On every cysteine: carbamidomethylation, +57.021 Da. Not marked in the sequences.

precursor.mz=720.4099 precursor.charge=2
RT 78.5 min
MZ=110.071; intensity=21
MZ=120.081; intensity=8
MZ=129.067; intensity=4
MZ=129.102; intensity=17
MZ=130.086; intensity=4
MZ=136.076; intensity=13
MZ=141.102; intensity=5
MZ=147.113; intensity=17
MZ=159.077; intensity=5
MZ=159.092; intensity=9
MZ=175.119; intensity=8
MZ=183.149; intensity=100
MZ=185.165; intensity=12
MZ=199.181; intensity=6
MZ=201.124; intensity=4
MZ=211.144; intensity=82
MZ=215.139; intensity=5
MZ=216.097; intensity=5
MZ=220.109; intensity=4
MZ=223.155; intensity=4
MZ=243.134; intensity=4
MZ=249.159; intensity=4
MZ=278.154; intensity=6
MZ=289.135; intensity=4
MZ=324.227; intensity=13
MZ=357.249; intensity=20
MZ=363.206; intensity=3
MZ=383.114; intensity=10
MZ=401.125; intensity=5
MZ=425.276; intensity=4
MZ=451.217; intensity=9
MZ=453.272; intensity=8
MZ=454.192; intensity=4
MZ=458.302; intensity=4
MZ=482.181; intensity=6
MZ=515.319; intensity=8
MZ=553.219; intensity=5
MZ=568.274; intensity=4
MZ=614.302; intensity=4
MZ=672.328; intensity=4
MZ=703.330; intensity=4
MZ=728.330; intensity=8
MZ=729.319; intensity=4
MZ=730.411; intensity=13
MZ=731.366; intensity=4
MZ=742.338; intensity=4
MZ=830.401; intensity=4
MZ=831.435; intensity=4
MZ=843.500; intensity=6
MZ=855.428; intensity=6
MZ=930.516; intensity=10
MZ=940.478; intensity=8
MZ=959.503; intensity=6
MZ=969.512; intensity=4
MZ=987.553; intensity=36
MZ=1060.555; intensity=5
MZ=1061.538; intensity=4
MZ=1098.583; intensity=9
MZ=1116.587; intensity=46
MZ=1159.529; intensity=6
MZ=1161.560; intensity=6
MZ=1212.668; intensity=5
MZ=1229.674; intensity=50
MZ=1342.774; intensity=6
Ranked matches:
#1 PIIEGSISQGTPIK | 0.99
Molecular formula: C64H110N16O21
Mass error: +1.5 ppm
Intensity explained: 67%
Protein's organism: Mus musculus
Observed mass: 1438.805 Da
Peak labels:
MZ=110.071; intensity=21; ann=?
MZ=120.081; intensity=8; ann=?
MZ=129.067; intensity=4; ann=?
MZ=129.102; intensity=17; ann=y(1)-H2O
MZ=130.086; intensity=4; ann=y(1)-NH3
MZ=136.076; intensity=13; ann=?
MZ=141.102; intensity=5; ann=?
MZ=147.113; intensity=17; ann=y(1)
MZ=159.077; intensity=5; ann=int GT
MZ=159.092; intensity=9; ann=?
MZ=175.119; intensity=8; ann=?
MZ=183.149; intensity=100; ann=a(2)
MZ=185.165; intensity=12; ann=?
MZ=199.181; intensity=6; ann=?
MZ=201.124; intensity=4; ann=int SI
MZ=211.144; intensity=82; ann=b(2)
MZ=215.139; intensity=5; ann=int IE-CO
MZ=216.097; intensity=5; ann=int SQ
MZ=220.109; intensity=4; ann=?
MZ=223.155; intensity=4; ann=?
MZ=243.134; intensity=4; ann=int IE
MZ=249.159; intensity=4; ann=?
MZ=278.154; intensity=6; ann=?
MZ=289.135; intensity=4; ann=?
MZ=324.227; intensity=13; ann=b(3)
MZ=357.249; intensity=20; ann=y(3)
MZ=363.206; intensity=3; ann=?
MZ=383.114; intensity=10; ann=?
MZ=401.125; intensity=5; ann=?
MZ=425.276; intensity=4; ann=a(4)
MZ=451.217; intensity=9; ann=?
MZ=453.272; intensity=8; ann=b(4)
MZ=454.192; intensity=4; ann=?
MZ=458.302; intensity=4; ann=y(4)
MZ=482.181; intensity=6; ann=?
MZ=515.319; intensity=8; ann=y(5)
MZ=553.219; intensity=5; ann=?
MZ=568.274; intensity=4; ann=?
MZ=614.302; intensity=4; ann=?
MZ=672.328; intensity=4; ann=?
MZ=703.330; intensity=4; ann=?
MZ=728.330; intensity=8; ann=?
MZ=729.319; intensity=4; ann=?
MZ=730.411; intensity=13; ann=y(7)
MZ=731.366; intensity=4; ann=?
MZ=742.338; intensity=4; ann=?
MZ=830.401; intensity=4; ann=?
MZ=831.435; intensity=4; ann=?
MZ=843.500; intensity=6; ann=y(8)
MZ=855.428; intensity=6; ann=?
MZ=930.516; intensity=10; ann=y(9)
MZ=940.478; intensity=8; ann=?
MZ=959.503; intensity=6; ann=?
MZ=969.512; intensity=4; ann=?
MZ=987.553; intensity=36; ann=y(10)
MZ=1060.555; intensity=5; ann=?
MZ=1061.538; intensity=4; ann=?
MZ=1098.583; intensity=9; ann=y(11)-H2O
MZ=1116.587; intensity=46; ann=y(11)
MZ=1159.529; intensity=6; ann=?
MZ=1161.560; intensity=6; ann=?
MZ=1212.668; intensity=5; ann=y(12)-NH3
MZ=1229.674; intensity=50; ann=y(12)
MZ=1342.774; intensity=6; ann=y(13)

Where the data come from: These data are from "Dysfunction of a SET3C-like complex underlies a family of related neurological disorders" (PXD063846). Sample species: Mus musculus. Conditions of this sample: strain: Flp-In T-REx 293; material: cells; genotype: TBLR1 knockout; treatment: bait: wild-type TBLR1-mCherry. Digestion of the proteins employed trypsin. The method of fragmentation was HCD.